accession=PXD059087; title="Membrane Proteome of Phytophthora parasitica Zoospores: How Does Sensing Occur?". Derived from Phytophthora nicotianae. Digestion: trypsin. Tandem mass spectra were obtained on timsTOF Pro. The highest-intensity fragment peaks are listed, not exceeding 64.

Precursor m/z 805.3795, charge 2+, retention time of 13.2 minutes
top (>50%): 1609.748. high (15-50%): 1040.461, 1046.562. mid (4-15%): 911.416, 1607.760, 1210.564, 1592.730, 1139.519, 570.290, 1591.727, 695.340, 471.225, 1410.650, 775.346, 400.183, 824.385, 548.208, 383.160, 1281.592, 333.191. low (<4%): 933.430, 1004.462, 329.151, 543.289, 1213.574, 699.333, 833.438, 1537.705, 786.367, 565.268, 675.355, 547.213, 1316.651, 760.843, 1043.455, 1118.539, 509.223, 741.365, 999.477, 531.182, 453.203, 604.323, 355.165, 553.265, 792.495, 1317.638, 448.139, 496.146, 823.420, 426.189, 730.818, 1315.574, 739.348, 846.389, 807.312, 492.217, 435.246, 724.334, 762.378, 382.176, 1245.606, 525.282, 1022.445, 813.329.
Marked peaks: 695.34 (y_6) | 824.39 (y_7) | 911.42 (y_8) | 1040.46 (y_9) | 1139.52 (y_10) | 1210.56 (y_11) | 1281.59 (y_12) | 1410.65 (y_13) | 329.15 (b_3) | 400.18 (b_4) | 471.23 (b_5) | 570.29 (b_6) | 699.33 (b_7) | 786.37 (b_8) | 1043.46 (b_10) | 1022.45 (y_9-H2O) | 760.84 (y_14-H2O²⁺) | 382.18 (b_4-H2O) | 383.16 (b_4-NH3) | 553.27 (b_6-NH3) | 1609.75 (prec)
Proposed peptide: AQEAAVESEQFSGEK
Estimated confidence: near certain
Modified residues: none
Molecular formula: C67H104N18O28
Mass error: +11.0 ppm
Bond coverage: 9 of 14
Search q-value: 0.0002
Likely co-fragmented peptide: YQAQLASAPEGSEEK, charge 2, m/z 804.38; its peaks: 762.38 (b_7) | 775.35 (y_7) | 846.39 (y_8) | 1004.46 (y_10) | 1245.61 (y_12)